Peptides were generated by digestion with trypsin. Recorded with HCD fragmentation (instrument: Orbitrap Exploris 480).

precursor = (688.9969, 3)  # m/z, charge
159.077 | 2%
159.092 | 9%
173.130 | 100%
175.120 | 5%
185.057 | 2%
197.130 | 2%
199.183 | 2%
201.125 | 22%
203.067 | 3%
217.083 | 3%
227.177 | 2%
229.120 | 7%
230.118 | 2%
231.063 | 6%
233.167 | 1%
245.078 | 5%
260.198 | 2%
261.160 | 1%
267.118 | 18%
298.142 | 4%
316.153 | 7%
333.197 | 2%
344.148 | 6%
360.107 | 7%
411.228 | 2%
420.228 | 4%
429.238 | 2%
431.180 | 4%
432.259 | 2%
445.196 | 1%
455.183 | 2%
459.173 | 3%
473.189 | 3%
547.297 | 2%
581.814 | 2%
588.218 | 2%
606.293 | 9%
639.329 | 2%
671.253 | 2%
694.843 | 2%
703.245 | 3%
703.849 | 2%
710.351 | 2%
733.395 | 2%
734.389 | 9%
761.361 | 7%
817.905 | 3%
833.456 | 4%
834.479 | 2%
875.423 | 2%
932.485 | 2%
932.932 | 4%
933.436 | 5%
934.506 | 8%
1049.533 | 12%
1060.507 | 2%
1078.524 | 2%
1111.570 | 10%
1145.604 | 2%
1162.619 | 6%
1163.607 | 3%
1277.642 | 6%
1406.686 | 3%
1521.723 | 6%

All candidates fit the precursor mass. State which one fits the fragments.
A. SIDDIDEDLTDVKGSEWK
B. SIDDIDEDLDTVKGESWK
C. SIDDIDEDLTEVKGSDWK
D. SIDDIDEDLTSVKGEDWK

SIDDIDEDLDTVKGESWK, labeled B. b and y ion matches: 19 for A, 21 for B, 16 for C and 16 for D.

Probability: 99%
Assigned peaks: y2 (333.20), y3 (420.23), y5 (606.29), y6 (734.39), y7 (833.46), y8 (934.51), y9 (1049.53), y10 (1162.62), y10^2 (581.81), y11 (1277.64), y11^2 (639.33), y12 (1406.69), y12^2 (703.85), y13 (1521.72), y13^2 (761.36), y14^2 (817.91), y15^2 (875.42), y16^2 (932.93), b2 (201.13), b3 (316.15), b4 (431.18), y12-18^2 (694.84), b3-18 (298.14), a2 (173.13), internal-DD-28 (203.07), internal-DT (217.08), internal-ID (229.12), internal-DD (231.06), internal-DE (245.08), internal-IDD (344.15), internal-DED (360.11), internal-LDTV (429.24), internal-DLDT (445.20), internal-DDID (459.17), internal-DIDE (473.19), imm W (159.09), y16^2 M+1 (933.44)